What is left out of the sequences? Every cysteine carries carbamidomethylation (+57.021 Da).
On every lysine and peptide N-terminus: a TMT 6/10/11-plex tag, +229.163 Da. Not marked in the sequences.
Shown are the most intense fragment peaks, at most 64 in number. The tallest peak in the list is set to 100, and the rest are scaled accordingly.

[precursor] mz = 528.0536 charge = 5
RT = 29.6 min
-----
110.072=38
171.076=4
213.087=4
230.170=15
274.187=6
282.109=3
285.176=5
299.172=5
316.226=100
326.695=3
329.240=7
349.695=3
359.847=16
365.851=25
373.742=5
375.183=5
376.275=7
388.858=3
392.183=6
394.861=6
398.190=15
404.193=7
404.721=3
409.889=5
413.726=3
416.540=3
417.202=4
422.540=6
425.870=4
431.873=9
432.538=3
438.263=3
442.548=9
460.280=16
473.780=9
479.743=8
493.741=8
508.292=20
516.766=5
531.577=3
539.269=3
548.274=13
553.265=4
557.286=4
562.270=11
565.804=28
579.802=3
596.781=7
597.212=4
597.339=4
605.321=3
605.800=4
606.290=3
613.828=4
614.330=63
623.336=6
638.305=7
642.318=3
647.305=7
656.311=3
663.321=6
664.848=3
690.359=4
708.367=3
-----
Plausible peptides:
- VMHTQCHSTPDS(+79.97)AEDVRK (prob. 95%)
Modifications: phosphorylation on S12 | Explained intensity: 69% | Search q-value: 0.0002 | Protein: Alpha-2-HS-glycoprotein (Ahsg, P29699) | Residues: 127-144 | Precursor neutral mass: 2635.232 Da | Order not fixed by the main ion series: P10-D11, V16-R17
Peak identities: y1 (376.275), y3++ (316.226), y4++ (373.742), y5++ (438.263), y6++ (473.780), y7++ (557.286), y9++ (663.321), y9+++ (442.548), b1 (329.240), b2 (460.280), b3 (597.339), b3++ (299.172), b4++ (349.695), b5++ (413.726), b6++ (493.741), b7++ (562.270), b7+++ (375.183), b8+++ (404.193), b9++ (656.311), y7-H3PO4++ (508.292), y7-H2O++ (548.274), y8-H3PO4++ (565.804), y9-H3PO4++ (614.330), y10-H3PO4++ (664.848), y11-H3PO4++ (708.367), b5-H2O++ (404.721), b7-H2O++ (553.265), b8-H2O++ (596.781), b9-H2O++ (647.305), PD internal (213.087), immonium H (110.072), whole tag (230.170)

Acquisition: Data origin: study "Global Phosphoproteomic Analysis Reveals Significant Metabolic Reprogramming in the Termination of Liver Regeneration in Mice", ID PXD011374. Biological source: Mus musculus. Sample conditions: material: liver; extract: phosphopeptides (IMAC enrichment). enzyme=trypsin. The instrument was Q Exactive Plus, and the fragmentation method was HCD.